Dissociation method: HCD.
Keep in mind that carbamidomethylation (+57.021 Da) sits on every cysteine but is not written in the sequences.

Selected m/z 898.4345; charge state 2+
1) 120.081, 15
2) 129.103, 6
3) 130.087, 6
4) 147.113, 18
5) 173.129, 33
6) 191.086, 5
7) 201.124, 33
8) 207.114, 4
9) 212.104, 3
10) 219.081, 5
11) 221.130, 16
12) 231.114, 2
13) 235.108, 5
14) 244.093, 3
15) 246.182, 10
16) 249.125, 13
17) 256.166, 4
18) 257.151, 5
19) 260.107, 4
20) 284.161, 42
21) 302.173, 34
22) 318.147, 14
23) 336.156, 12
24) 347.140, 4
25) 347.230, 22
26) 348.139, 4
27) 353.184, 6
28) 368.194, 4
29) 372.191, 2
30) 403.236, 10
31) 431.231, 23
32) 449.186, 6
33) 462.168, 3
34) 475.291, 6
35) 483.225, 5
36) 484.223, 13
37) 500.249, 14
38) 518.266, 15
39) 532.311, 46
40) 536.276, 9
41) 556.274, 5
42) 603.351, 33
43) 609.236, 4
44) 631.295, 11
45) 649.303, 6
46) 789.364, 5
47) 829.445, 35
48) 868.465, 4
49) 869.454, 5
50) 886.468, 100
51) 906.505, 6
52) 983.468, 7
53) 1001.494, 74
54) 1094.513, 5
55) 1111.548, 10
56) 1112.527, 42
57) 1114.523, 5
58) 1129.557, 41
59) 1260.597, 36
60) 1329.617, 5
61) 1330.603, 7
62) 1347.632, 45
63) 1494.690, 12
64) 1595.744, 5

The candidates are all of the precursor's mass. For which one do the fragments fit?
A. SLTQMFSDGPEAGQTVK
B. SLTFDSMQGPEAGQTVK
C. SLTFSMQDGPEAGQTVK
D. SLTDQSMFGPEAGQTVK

SLTFSMQDGPEAGQTVK (C). b and y ions matched: 13 for A, 13 for B, 17 for C and 12 for D.

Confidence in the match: firm, 99%
Fragment annotation:
- imm F, 120.081
- y1-H2O, 129.103
- y1-NH3, 130.087
- y1, 147.113
- a2, 173.129
- SM-CO internal, 191.086
- b2, 201.124
- FS-CO internal, 207.114
- SM internal, 219.081
- TF-CO internal, 221.130
- TF-H2O internal, 231.114
- FS internal, 235.108
- QD internal, 244.093
- y2, 246.182
- TF internal, 249.125
- MQ internal, 260.107
- b3-H2O, 284.161
- b3, 302.173
- TFS-H2O internal, 318.147
- TFS internal, 336.156
- SMQ internal, 347.140
- y3, 347.230
- b4-H2O, 431.231
- SMQD internal, 462.168
- y4, 475.291
- PEAGQ internal, 483.225
- b5-H2O, 518.266
- y5, 532.311
- b5, 536.276
- y11-H2O²⁺, 556.274
- y6, 603.351
- b6-H2O, 649.303
- y15-H2O²⁺, 789.364
- y8, 829.445
- y9, 886.468
- y10, 1001.494
- y11-H2O, 1111.548
- y11-NH3, 1112.527
- y11, 1129.557
- y12, 1260.597
- y13-H2O, 1329.617
- y13-NH3, 1330.603
- y13, 1347.632
- y14, 1494.690
- y15, 1595.744